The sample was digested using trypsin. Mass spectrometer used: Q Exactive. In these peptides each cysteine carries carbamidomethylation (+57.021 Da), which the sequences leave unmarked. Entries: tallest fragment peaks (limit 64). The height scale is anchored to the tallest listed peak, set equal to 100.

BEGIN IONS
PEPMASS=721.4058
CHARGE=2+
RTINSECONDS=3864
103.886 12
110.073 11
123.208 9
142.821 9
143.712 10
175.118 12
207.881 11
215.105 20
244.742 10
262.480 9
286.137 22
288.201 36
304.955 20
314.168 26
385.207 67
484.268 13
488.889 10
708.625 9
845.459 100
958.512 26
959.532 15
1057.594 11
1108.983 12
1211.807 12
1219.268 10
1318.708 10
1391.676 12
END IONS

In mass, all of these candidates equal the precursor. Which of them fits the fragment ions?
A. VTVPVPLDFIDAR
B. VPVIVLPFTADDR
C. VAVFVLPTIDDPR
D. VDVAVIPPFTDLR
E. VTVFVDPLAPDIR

D fits best. Counting the matched b and y ions gives 1 for A, 1 for B, 1 for C, 8 for D and 2 for E.

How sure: high, 99%
Marked peaks:
- 175.118: y1
- 288.201: y2
- 845.459: y7
- 958.512: y8
- 1057.594: y9
- 215.105: b2
- 314.168: b3
- 385.207: b4
- 484.268: b5
- 286.137: internal DVA